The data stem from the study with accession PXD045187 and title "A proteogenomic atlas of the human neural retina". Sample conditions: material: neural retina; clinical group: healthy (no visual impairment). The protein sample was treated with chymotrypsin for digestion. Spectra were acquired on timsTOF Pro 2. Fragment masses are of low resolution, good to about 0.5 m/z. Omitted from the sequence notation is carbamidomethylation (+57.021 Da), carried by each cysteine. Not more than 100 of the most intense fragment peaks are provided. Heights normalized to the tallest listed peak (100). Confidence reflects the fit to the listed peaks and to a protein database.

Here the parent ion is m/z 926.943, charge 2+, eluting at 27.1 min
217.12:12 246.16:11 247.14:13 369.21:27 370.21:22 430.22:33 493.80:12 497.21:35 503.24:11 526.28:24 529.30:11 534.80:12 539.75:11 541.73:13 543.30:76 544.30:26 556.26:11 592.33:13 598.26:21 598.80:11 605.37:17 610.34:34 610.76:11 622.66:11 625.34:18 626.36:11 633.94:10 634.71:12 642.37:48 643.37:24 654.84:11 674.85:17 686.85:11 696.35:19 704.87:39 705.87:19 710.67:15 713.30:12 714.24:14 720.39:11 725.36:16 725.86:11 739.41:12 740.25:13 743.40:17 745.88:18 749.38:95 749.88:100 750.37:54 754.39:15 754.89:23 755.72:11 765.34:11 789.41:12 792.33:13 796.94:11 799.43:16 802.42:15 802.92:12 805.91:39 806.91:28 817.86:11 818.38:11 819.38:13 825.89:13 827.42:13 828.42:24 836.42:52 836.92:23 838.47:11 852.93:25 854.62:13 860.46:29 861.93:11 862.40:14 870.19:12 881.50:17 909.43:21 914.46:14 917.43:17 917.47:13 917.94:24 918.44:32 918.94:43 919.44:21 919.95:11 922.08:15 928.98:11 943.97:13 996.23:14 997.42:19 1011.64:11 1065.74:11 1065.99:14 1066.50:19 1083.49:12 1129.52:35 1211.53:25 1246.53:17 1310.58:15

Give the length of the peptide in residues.
Residue count: 16.

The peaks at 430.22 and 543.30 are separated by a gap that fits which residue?
The two peaks differ by 113.08; this matches leucine or isoleucine (L/I), residue mass 113.08.

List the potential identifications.
TDVNIVTIRENTEGEY
Estimated confidence: firm

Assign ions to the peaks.
217.12: b2, 430.22: b4, 497.21: y4, 526.28: b5-NH3, 543.30: b5, 544.30: b5+i, 598.26: y5, 625.34: b6-NH3, 642.37: b6, 643.37: b6+i, 725.36: b7-H2O, 743.40: b7, 836.42: b15²⁺, 838.47: b8-H2O, 918.44: parent-H2O²⁺, 997.42: y8, 1211.53: y10, 1310.58: y11

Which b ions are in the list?
b2, b4, b5, b6, b7 and b15.

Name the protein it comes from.
Isocitrate dehydrogenase [NAD] subunit alpha, mitochondrial (IDH3A, P50213), residues 138 to 153.